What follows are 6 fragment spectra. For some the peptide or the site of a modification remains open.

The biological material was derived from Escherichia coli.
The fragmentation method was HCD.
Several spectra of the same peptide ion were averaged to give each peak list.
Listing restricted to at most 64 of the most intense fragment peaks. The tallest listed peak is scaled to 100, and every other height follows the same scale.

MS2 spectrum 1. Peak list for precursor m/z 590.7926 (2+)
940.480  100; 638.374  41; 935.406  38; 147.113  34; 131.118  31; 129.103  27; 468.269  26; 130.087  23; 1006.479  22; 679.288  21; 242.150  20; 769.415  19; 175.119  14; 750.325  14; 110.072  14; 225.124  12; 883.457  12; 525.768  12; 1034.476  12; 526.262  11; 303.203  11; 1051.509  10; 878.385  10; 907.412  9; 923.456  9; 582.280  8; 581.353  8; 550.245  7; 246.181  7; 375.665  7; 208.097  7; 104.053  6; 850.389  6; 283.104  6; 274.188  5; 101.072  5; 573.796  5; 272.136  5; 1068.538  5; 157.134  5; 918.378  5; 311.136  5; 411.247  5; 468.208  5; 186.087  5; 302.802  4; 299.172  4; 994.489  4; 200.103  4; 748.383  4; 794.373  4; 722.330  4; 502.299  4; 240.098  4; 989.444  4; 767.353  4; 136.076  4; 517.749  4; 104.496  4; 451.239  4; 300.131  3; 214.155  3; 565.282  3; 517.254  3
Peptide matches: {"RDFMEAQGVK": "99%"}
Modifications: none
Molecular formula: C50H81N15O16S
Bonds covered: 7 of 9
Assignments:
ion	m/z
y1 +K	147.11
y2 +V	246.18
y3 +G	303.20
y5 +AQ	502.30
b2 +RD	272.14
b4 +FM	550.25
b5 +E	679.29
b6 +A	750.33
b6^2	375.67
b7 +Q	878.39
b8 +G	935.41
b8^2	468.21
b9 +V	1034.48
y1-H2O	129.10
y1-NH3	130.09
b8-NH3	918.38
a6	722.33
a7	850.39
a8	907.41
a9	1006.48
p-NH3^2	582.28
Q immonium	101.07
M immonium	104.05

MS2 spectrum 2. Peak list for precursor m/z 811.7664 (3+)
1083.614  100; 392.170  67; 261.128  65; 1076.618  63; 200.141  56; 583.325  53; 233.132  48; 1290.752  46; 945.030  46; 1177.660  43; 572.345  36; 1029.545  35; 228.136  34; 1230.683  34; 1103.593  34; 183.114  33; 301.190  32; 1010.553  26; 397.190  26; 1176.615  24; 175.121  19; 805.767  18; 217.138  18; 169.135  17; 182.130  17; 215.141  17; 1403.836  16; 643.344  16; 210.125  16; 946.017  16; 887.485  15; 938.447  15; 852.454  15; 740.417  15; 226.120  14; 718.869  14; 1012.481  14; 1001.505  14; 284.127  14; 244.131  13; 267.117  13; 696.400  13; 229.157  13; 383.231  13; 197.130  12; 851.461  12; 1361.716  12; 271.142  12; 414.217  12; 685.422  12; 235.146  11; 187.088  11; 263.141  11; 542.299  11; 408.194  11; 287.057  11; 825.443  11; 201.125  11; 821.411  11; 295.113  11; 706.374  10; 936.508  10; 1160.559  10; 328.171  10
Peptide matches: {"QVWMGGEELILTPKEYALLSR": "90%"}
Modifications: none
Molecular formula: C111H177N27O32S
Bonds covered: 9 of 20
Species: Escherichia coli
Assignments:
ion	m/z
y1 +R	175.12
y7	851.46
y9 +PK	1076.62
y10 +T	1177.66
y11 +L	1290.75
y12 +I	1403.84
y17^2	945.03
y18^2 +M	1010.55
y19^2 +W	1103.59
b2 +QV	228.14
b3 +W	414.22
b2-H2O	210.13
b3-NH3	397.19
a2	200.14
p-H2O^3	805.77

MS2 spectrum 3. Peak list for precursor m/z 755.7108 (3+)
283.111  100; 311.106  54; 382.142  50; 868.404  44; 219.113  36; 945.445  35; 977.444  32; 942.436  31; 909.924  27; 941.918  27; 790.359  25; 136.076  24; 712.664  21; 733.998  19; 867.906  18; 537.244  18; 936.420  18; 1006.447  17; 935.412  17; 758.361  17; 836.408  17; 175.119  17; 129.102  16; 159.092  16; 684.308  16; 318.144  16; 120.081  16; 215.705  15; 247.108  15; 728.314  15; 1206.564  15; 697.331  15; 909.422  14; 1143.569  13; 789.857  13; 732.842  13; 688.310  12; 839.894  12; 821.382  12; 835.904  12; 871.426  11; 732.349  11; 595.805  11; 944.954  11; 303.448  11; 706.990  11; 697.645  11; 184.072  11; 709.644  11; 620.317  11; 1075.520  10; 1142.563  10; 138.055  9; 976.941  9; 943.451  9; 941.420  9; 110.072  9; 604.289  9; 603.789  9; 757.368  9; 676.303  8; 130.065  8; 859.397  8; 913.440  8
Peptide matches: {"QEGREALGFSPELVM[+15.9949]SVTGNK": "60%", "anything else": "40%"}
Assignments:
ion	m/z
y11^2	595.81
b10	1075.52
b14^2	757.37
y1-H2O	129.10
y14-H2O^2	732.35
y14-NH3^2	732.84
F immonium	120.08

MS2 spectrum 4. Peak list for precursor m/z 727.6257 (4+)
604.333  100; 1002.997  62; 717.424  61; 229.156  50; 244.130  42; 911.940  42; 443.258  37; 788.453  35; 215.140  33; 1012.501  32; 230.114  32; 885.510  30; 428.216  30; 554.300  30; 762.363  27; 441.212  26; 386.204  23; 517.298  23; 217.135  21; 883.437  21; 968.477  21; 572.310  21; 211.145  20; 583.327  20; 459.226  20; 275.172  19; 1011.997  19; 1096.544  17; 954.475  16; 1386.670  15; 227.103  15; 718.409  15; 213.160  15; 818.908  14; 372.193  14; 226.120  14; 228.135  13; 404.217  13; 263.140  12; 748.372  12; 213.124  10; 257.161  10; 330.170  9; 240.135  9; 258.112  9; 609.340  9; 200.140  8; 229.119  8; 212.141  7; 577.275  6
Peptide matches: {"Q[-17.0265]FLSLMEKPDVDHIEGLSPAISIEQK": "99%"}
Modifications: cyclisation to pyroglutamate on Q1
Molecular formula: C130H207N31O42S
Bonds covered: 16 of 25
Species: Escherichia coli
Assignments:
ion	m/z
y2 +QK	275.17
y3 +E	404.22
y4 +I	517.30
y5 +S	604.33
y6 +I	717.42
y7 +A	788.45
y8 +P	885.51
y8^2	443.26
b3 +Q[-17.0265]FL	372.19
b4 +S	459.23
b5 +L	572.31
b12	1386.67
b13^2 +H	762.36
b14^2 +I	818.91
b15^2 +E	883.44
b16^2 +G	911.94
b17^2 +L	968.48
b18^2 +S	1012.00
y2-H2O	257.16
y3-H2O	386.20
b4-H2O	441.21
b5-H2O	554.30
b18-H2O^2	1003.00
EQ-CO internal	230.11
EQ internal	258.11
SIE internal	330.17
b18^2 iso1	1012.50

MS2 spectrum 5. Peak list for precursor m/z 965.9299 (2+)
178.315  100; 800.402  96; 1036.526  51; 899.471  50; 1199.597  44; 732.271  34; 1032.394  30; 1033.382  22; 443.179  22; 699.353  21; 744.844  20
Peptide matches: {"PTEDSSDYHVTTSQHAR": "90%"}
Modifications: none
Molecular formula: C79H119N25O32
Bonds covered: 6 of 16
Species: Escherichia coli
Assignments:
ion	m/z
y6	699.35
y7 +T	800.40
y8 +V	899.47
y9 +H	1036.53
y10 +Y	1199.60
y13^2 +SSD	744.84
b4	443.18
b7 +SSD	732.27
b9 +YH	1032.39
b9 iso1	1033.38

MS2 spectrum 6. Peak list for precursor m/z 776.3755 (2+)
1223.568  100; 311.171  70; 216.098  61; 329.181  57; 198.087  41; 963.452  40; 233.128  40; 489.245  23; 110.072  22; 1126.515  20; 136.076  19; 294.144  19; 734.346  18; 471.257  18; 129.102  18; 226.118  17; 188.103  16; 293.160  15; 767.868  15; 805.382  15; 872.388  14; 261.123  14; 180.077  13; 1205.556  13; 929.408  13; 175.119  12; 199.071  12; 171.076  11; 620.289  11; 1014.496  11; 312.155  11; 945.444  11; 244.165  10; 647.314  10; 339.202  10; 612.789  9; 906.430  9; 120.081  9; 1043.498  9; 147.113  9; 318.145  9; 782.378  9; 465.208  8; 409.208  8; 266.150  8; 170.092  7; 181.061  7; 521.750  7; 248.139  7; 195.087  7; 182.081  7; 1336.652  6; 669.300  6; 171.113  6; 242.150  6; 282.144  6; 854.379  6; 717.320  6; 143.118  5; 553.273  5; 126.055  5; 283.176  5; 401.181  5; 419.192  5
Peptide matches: {"QSLPYGTASGTHGLY": "99%"}
Modifications: none
Molecular formula: C69H102N18O23
Bonds covered: 10 of 14
Species: Escherichia coli
Assignments:
ion	m/z
y1 +Y	182.08
y4 +HGL	489.25
y6 +GT	647.31
y7 +S	734.35
y8 +A	805.38
y9 +T	906.43
y10 +G	963.45
y11 +Y	1126.52
y12 +P	1223.57
y13 +L	1336.65
b2 +QS	216.10
b3 +L	329.18
y12-H2O	1205.56
b2-H2O	198.09
b2-NH3	199.07
b3-H2O	311.17
b3-NH3	312.16
b4-NH3	409.21
b13-H2O^2	620.29
a2	188.10
p-NH3^2	767.87
GL-CO internal	143.12
GL internal	171.11
HG internal	195.09
PY-CO internal	233.13
PY internal	261.12
PYG internal	318.15
PYGT internal	419.19
H immonium	110.07
Y immonium	136.08